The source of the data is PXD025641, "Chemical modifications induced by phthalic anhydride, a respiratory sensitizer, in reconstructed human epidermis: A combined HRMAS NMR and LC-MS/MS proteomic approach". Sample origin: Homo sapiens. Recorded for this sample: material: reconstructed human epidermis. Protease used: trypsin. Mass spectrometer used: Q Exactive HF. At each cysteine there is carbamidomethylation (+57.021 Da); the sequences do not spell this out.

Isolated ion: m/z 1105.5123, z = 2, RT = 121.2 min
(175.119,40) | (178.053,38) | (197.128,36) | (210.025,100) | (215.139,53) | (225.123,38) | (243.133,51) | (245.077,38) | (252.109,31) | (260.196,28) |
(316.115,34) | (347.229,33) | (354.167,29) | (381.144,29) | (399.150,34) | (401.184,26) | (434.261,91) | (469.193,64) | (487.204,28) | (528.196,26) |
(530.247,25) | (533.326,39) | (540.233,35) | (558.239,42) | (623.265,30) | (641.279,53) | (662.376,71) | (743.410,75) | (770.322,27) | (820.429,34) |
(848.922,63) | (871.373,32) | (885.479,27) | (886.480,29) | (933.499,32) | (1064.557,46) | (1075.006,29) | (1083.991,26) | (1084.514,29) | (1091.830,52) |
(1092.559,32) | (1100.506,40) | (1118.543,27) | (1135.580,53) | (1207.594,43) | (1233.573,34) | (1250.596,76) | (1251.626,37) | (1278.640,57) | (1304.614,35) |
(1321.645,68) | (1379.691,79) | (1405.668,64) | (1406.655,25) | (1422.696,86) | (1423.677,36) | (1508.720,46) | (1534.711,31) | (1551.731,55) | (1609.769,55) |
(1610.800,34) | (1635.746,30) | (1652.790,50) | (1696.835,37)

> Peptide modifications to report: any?
Yes. Reportable: citrullination on R14.

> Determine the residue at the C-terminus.
The residue is lysine (K).

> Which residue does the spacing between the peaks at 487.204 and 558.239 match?
A difference of 71.035 is observed; it matches alanine (A), residue mass 71.037.

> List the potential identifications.
  ELEDATETADAMNR[+0.9840]EVSSLK	99%

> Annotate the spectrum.
- a2, 215.139
- b2-H2O, 225.123
- b2, 243.133
- internal ED, 245.077
- y2, 260.196
- internal EDA, 316.115
- y3, 347.229
- b3-H2O, 354.167
- y4, 434.261
- b4-H2O, 469.193
- b4, 487.204
- a5, 530.247
- y5, 533.326
- b5-H2O, 540.233
- b5, 558.239
- b6-H2O, 641.279
- y6, 662.376
- b7-H2O, 770.322
- b8-H2O, 871.373
- y8, 933.499
- y9, 1064.557
- y10-NH3, 1118.543
- y10, 1135.580
- y11-NH3, 1233.573
- y11, 1250.596
- y12-NH3, 1304.614
- y12, 1321.645
- y13-NH3, 1405.668
- y13, 1422.696
- y14-NH3, 1534.711
- y14, 1551.731
- y15-NH3, 1635.746
- y15, 1652.790

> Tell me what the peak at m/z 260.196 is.
The peak at m/z 260.196 is y2: the last 2 residues (LK), charge 1+.

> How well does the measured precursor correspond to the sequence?
m/z (calc) = 1105.5101; error = +2.0 ppm.

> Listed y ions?
y2, y3, y4, y5, y6, y8, y9, y10, y11, y12, y13, y14 and y15.

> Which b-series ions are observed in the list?
b2, b4 and b5.